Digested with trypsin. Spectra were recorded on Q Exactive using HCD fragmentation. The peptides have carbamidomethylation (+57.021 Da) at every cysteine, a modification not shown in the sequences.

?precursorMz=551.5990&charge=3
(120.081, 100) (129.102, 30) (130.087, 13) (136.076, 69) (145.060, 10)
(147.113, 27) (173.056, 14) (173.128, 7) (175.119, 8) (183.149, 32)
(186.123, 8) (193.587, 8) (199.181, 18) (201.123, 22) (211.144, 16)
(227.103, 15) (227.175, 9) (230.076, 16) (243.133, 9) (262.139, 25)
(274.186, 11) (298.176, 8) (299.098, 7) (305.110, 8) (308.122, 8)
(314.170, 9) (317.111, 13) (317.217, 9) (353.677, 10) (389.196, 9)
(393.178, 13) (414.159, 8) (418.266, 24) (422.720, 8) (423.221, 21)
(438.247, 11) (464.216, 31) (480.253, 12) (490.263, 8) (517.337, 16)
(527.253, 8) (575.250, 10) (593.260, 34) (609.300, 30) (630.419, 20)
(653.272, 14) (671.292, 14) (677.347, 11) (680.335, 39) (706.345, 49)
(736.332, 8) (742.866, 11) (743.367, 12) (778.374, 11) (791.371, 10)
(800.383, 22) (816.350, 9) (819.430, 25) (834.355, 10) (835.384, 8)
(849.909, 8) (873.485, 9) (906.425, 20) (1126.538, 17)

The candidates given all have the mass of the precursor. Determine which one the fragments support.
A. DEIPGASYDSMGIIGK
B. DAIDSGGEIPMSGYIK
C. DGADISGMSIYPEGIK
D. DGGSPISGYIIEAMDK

Chosen: D (DGGSPISGYIIEAMDK). How many b and y ions match? 2 for A, 1 for B, 3 for C and 16 for D.

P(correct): 0.99
Peak identities: y1 +K = 147.113; y2 +D = 262.139; y3 +M = 393.178; y4 +A = 464.216; y5 +E = 593.260; y6 +I = 706.345; y6²⁺ = 353.677; y7 +I = 819.430; y10 +SGY = 1126.538; b2 +DG = 173.056; b3 +G = 230.076; b4 +S = 317.111; b5 +P = 414.159; b6 +I = 527.253; b8 +SG = 671.292; b9 +Y = 834.355; y1-H2O = 129.102; y1-NH3 = 130.087; y5-H2O = 575.250; b4-H2O = 299.098; b9-H2O = 816.350; a2 = 145.060; internal-SPI = 298.176; internal-SGY = 308.122; internal-IEA = 314.170; Y immonium = 136.076